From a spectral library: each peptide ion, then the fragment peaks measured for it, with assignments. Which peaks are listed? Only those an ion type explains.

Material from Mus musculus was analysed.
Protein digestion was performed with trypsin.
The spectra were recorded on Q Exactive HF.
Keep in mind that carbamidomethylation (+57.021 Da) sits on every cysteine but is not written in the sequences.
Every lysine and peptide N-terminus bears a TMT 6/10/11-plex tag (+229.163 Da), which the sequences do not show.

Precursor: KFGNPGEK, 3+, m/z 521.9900
- 120.081   6 [immonium F]
- 230.171   100 [whole tag]
- 294.218   9 [b_1++]
- 358.267   3 [y_1-H2O]
- 376.276   28 [y_1]
- 396.263   4 [b_3++]
- 453.285   9 [b_4++]
- 505.320   5 [y_2]
- 562.341   10 [y_3]
- 587.430   8 [b_1]
- 594.847   3 [b_7++]
- 659.395   23 [y_4]
- 830.461   4 [y_6]
- 877.570   3 [a_4]
- 905.563   7 [b_4]
- 977.530   5 [y_7]
Conf.: 0.99

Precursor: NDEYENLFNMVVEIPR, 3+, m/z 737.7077
- 102.056   21 [immonium E]
- 104.053   7 [immonium M]
- 120.081   77 [immonium F]
- 136.076   52 [immonium Y]
- 158.093   7 [y_1-NH3]
- 171.149   6 [int VV-CO]
- 175.119   26 [y_1]
- 199.145   8 [int VV]
- 203.122   5 [int MV-CO]
- 218.096   7 [int NM-CO]
- 226.083   12 [int EN-H2O]
- 229.119   16 [int VE]
- 230.171   19 [whole tag]
- 231.117   6 [int MV]
- 244.093   7 [int EN]
- 246.091   12 [int NM]
- 255.146   47 [y_2-NH3]
- 262.119   16 [int FN]
- 272.172   44 [y_2]
- 293.114   5 [int EY]
- 328.187   9 [int VVE]
- 344.214   9 [b_1]
- 345.159   12 [int NMV]
- 368.230   5 [y_3-NH3]
- 385.257   32 [y_3]
- 393.160   7 [int FNM]
- 459.241   46 [b_2]
- 514.299   23 [y_4]
- 560.289   17 [a_3]
- 588.284   89 [b_3]
- 613.368   53 [y_5]
- 712.437   36 [y_6]
- 723.353   18 [a_4]
- 751.348   62 [b_4]
- 843.478   20 [y_7]
- 852.396   16 [a_5]
- 880.391   67 [b_5]
- 940.495   7 [y_8-NH3]
- 957.521   34 [y_8]
- 966.438   16 [a_6]
- 976.426   5 [b_6-H2O]
- 977.412   8 [b_6-NH3]
- 994.434   100 [b_6]
- 1104.589   17 [y_9]
Conf.: 0.99

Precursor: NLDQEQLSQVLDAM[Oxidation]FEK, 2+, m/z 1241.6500
- 120.081   7 [immonium F]
- 230.171   100 [whole tag]
- 316.219   8 [a_1]
- 344.214   29 [b_1]
- 376.276   59 [y_1]
- 429.303   8 [a_2]
- 457.299   13 [b_2]
- 487.309   5 [y_2-H2O]
- 505.319   15 [y_2]
- 572.326   55 [b_3]
- 652.390   13 [y_3]
- 672.390   6 [a_4]
- 700.384   14 [b_4]
- 735.430   11 [y_4-CH4SO]
- 801.435   7 [a_5]
- 806.463   27 [y_5-CH4SO]
- 829.427   23 [b_5]
- 921.494   9 [y_6-CH4SO]
- 957.487   25 [b_6]
- 1034.573   9 [y_7-CH4SO]
- 1070.566   11 [b_7]
- 1133.644   6 [y_8-CH4SO]
- 1139.583   5 [b_8-H2O]
- 1157.601   10 [b_8]
- 1267.647   5 [b_9-H2O]
- 1285.664   9 [b_9]
- 1348.729   5 [y_10-CH4SO]
- 1384.728   4 [b_10]
Conf.: 0.99

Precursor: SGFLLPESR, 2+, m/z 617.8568
- 112.088   14 [immonium R-NH3]
- 120.081   12 [immonium F]
- 158.093   23 [y_1-NH3]
- 175.120   59 [y_1]
- 199.108   22 [int PE-CO]
- 227.103   26 [int PE]
- 230.171   100 [whole tag]
- 244.140   4 [y_2-H2O]
- 245.125   16 [y_2-NH3]
- 262.152   99 [y_2]
- 289.207   12 [a_1]
- 314.134   5 [int PES]
- 317.203   14 [b_1]
- 318.183   7 [int GFL]
- 374.225   17 [b_2]
- 471.220   45 [y_4-NH3]
- 488.248   23 [y_4]
- 493.298   37 [a_3]
- 521.293   96 [b_3]
- 601.332   5 [y_5]
- 606.382   28 [a_4]
- 634.377   100 [b_4]
- 714.418   4 [y_6]
- 719.466   13 [a_5]
- 747.461   41 [b_5]
- 918.512   6 [y_8]
Conf.: 0.99

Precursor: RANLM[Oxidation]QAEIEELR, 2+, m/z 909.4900
- 102.056   4 [immonium E]
- 112.087   5 [immonium R-NH3]
- 158.093   13 [y_1-NH3]
- 175.119   49 [y_1]
- 230.171   49 [whole tag]
- 271.177   8 [y_2-NH3]
- 288.204   52 [y_2]
- 372.178   4 [int EIE]
- 386.272   11 [b_1]
- 417.246   13 [y_3]
- 440.283   4 [b_2-NH3]
- 543.358   9 [a_3]
- 554.327   9 [b_3-NH3]
- 659.374   14 [y_5]
- 667.413   8 [b_4-NH3]
- 859.457   5 [y_7]
- 877.493   100 [p-CH4SO++]
- 987.517   4 [y_8]
- 1070.544   6 [y_9-CH4SO]
- 1095.613   14 [b_8-CH4SO]
- 1297.681   4 [y_11-CH4SO]
- 1337.742   8 [b_10-CH4SO]
- 1368.712   13 [y_12-CH4SO]
- 1466.783   12 [b_11-CH4SO]
Conf.: 0.90